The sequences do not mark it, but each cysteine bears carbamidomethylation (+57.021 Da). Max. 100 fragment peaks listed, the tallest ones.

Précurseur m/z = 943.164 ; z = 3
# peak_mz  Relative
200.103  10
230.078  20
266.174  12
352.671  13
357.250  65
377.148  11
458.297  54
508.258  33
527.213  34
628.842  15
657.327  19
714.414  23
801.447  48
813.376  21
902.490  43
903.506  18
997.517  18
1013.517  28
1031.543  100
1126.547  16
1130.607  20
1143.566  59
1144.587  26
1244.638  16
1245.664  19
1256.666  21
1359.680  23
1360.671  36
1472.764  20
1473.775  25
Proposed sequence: LSGDNGLSSLAQLVLDNVETSQQTPLK
Probability correct: 0.99
Modified residues: none | Chemical formula: C120H203N33O45 | Intensity explained: 77% | Backbone bonds with an ion: 13 of 26 | Source protein: Aminodeoxychorismate lyase (FUG_LOCUS179096, A0A4U9EHI5) | Residues the ladder does not order: L1-L7, S8-Q12, P25-K27
Peak annotations: {"y3+": 357.25, "y4+": 458.30, "y6+": 714.41, "y7+": 801.45, "y8+": 902.49, "y9+": 1031.54, "y10+": 1130.61, "y11+": 1244.64, "y12+": 1359.68, "y13+": 1472.76, "b7+": 657.33, "b12+": 1143.57, "b13+": 1256.67, "y9-H2O+": 1013.52, "b6-NH3+": 527.21, "b9-H2O+": 813.38, "b12-NH3+": 1126.55, "AQ internal": 200.10, "DN internal": 230.08, "y13+ iso1": 1473.78}

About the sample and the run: Sample species: Fusarium graminearum. Experimental condition: extract: stress granule-enriched fraction. Cleavage enzyme: trypsin. Recorded on Q Exactive.